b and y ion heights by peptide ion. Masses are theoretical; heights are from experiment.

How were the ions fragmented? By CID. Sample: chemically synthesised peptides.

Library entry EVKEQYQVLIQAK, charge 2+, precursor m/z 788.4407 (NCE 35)
346.208 140 y3
357.213 29 b3
453.222 14 b7^2
459.293 299 y4
486.256 89 b4
502.756 27 b8^2
545.816 3 y9^2
559.298 22 b9^2
572.377 346 y5
610.338 13 y10^2
614.314 75 b5
615.840 65 b10^2
671.445 227 y6
674.385 999 y11^2
715.388 85 b12^2
723.919 886 y12^2
777.378 33 b6
799.504 175 y7
905.436 54 b7
962.567 419 y8
1004.505 82 b8
1090.625 458 y9
1117.589 200 b9
1219.668 635 y10
1230.673 282 b10
1347.763 61 y11
1358.731 72 b11
1429.769 57 b12

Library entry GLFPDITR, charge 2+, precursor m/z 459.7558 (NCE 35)
171.113 56 b2
175.119 6 y1
276.167 12 y2
301.169 65 y5^2
318.181 446 b3
374.703 843 y6^2
389.251 6 y3
415.234 11 b4
431.245 20 y7^2
504.278 15 y4
530.261 3 b5
601.330 999 y5
643.345 9 b6
744.393 7 b7
748.399 248 y6

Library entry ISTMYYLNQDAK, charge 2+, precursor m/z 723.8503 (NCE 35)
218.150 38 y2
302.171 63 b3
333.177 86 y3
426.217 5 y7^2
433.212 44 b4
461.235 94 y4
507.748 49 y8^2
573.268 27 y9^2
575.278 571 y5
596.275 139 b5
623.792 280 y10^2
667.308 61 y11^2
688.362 512 y6
759.338 125 b6
851.426 999 y7
872.422 136 b7
986.465 50 b8
1014.489 866 y8
1114.524 63 b9
1145.530 184 y9
1229.551 94 b10
1246.577 143 y10
1300.588 74 b11
1333.609 48 y11

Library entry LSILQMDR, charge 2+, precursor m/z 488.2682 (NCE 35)
175.119 78 y1
201.123 174 b2
275.126 10 y4^2
290.146 116 y2
314.207 225 b3
331.668 22 y5^2
388.210 365 y6^2
421.186 389 y3
427.292 305 b4
431.726 90 y7^2
549.245 999 y4
555.350 158 b5
662.329 993 y5
686.391 45 b6
775.413 532 y6
801.417 92 b7
862.445 155 y7

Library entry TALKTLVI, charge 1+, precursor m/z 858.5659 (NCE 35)
286.176 10 b3
344.254 5 y3
414.271 25 b4
445.302 2 y4
515.319 74 b5
573.397 35 y5
628.403 296 b6
686.481 59 y6
727.471 999 b7

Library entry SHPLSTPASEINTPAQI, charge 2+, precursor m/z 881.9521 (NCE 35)
260.160 27 y2
322.151 6 b3
331.198 14 y3
396.206 3 b8^2
428.250 600 y4
435.235 61 b4
504.243 13 b10^2
522.267 31 b5
529.298 153 y5
617.807 2 b12^2
623.315 115 b6
643.341 107 y6
668.331 50 b13^2
716.857 10 b14^2
720.367 7 b7
752.376 86 b15^2
756.425 101 y7
791.405 96 b8
816.405 742 b16^2
838.436 20 y16^2
878.437 1 b9
885.468 1 y8
972.500 47 y9
1007.479 160 b10
1043.537 6 y10
1120.563 322 b11
1140.589 274 y11
1234.606 226 b12
1241.637 37 y12
1328.669 26 y13
1335.654 999 b13
1432.707 2 b14
1441.753 1 y14
1503.744 128 b15
1538.806 31 y15

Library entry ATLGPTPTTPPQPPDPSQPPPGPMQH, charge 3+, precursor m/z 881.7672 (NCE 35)
284.135 7 y2
285.129 3 y5^2
286.176 2 b3
333.655 2 y6^2
343.198 8 b4
382.181 17 y7^2
415.176 12 y3
430.708 237 y8^2
440.250 8 b5
512.229 24 y4
538.253 12 y10^2
541.298 54 b6
569.250 22 y5
586.779 58 y11^2
638.351 37 b7
644.293 20 y12^2
666.303 45 y6
692.819 25 y13^2
739.398 67 b8
741.346 999 y14^2
763.356 66 y7
805.375 43 y15^2
840.446 366 b9
860.408 342 y8
902.428 830 y17^2
937.499 22 b10
952.952 103 y18^2
988.467 31 y9
1003.475 4 y19^2
1034.552 14 b11
1052.002 233 y20^2
1075.499 12 y10
1102.526 19 y21^2
1162.610 454 b12
1172.552 61 y11
1179.563 68 y23^2
1259.663 10 b13
1286.629 5 y25^2
1287.579 1 y12
1356.716 3 b14
1384.631 11 y13
1471.743 40 b15
1481.684 23 y14
1568.796 2 b16
1655.828 3 b17
1706.796 1 y16
1783.886 57 b18